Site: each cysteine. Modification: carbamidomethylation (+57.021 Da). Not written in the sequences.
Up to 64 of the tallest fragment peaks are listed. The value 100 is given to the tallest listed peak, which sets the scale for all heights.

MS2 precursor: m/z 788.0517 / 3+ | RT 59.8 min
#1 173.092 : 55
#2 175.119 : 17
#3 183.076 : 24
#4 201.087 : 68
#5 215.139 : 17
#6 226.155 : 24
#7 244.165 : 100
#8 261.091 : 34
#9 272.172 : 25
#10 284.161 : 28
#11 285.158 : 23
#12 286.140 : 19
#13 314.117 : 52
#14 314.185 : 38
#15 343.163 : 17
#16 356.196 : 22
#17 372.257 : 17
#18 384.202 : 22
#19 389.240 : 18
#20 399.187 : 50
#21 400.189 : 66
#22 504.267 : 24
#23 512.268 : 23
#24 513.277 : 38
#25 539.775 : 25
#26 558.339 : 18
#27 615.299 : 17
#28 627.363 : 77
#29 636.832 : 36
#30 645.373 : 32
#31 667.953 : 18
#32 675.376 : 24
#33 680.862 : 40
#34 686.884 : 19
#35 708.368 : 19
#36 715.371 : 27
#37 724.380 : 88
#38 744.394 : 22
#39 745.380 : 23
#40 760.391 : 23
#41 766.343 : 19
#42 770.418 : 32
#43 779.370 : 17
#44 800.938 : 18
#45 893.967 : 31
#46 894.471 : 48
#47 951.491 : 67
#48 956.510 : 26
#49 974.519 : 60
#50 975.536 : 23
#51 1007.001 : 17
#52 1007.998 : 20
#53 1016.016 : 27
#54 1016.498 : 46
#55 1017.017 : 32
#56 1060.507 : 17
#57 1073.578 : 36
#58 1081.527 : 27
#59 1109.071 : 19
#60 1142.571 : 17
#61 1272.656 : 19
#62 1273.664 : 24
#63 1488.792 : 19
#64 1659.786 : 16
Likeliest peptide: EAMEDGEIDGNKVTLDW[+15.9949]AKPK [75%]
Measured neutral mass: 2361.133 Da
Fragment matches:
#1 173.092 : 55 a2
#2 175.119 : 17 ?
#3 183.076 : 24 b2-H2O
#4 201.087 : 68 b2
#5 215.139 : 17 ?
#6 226.155 : 24 y2-H2O
#7 244.165 : 100 y2
#8 261.091 : 34 ?
#9 272.172 : 25 ?
#10 284.161 : 28 ?
#11 285.158 : 23 ?
#12 286.140 : 19 int IDG
#13 314.117 : 52 b3-H2O
#14 314.185 : 38 ?
#15 343.163 : 17 ?
#16 356.196 : 22 ?
#17 372.257 : 17 y3
#18 384.202 : 22 ?
#19 389.240 : 18 ?
#20 399.187 : 50 ?
#21 400.189 : 66 ?
#22 504.267 : 24 ?
#23 512.268 : 23 ?
#24 513.277 : 38 ?
#25 539.775 : 25 ?
#26 558.339 : 18 ?
#27 615.299 : 17 ?
#28 627.363 : 77 ?
#29 636.832 : 36 ?
#30 645.373 : 32 y5
#31 667.953 : 18 ?
#32 675.376 : 24 ?
#33 680.862 : 40 ?
#34 686.884 : 19 y12 2+
#35 708.368 : 19 ?
#36 715.371 : 27 ?
#37 724.380 : 88 ?
#38 744.394 : 22 y13 2+
#39 745.380 : 23 ?
#40 760.391 : 23 y6
#41 766.343 : 19 ?
#42 770.418 : 32 ?
#43 779.370 : 17 ?
#44 800.938 : 18 y14 2+
#45 893.967 : 31 y16 2+
#46 894.471 : 48 y16 2+ iso1
#47 951.491 : 67 y17 2+
#48 956.510 : 26 y8-H2O
#49 974.519 : 60 y8
#50 975.536 : 23 ?
#51 1007.001 : 17 y18-H2O 2+
#52 1007.998 : 20 ?
#53 1016.016 : 27 y18 2+
#54 1016.498 : 46 ?
#55 1017.017 : 32 ?
#56 1060.507 : 17 ?
#57 1073.578 : 36 y9
#58 1081.527 : 27 y19 2+
#59 1109.071 : 19 ?
#60 1142.571 : 17 ?
#61 1272.656 : 19 ?
#62 1273.664 : 24 ?
#63 1488.792 : 19 ?
#64 1659.786 : 16 ?

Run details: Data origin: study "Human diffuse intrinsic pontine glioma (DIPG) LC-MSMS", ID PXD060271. Species of origin: Homo sapiens. Recorded for this sample: material: cells; extract: anti-Flag immunoprecipitation. Proteins were proteolysed with trypsin. Measured on Q Exactive HF (HCD).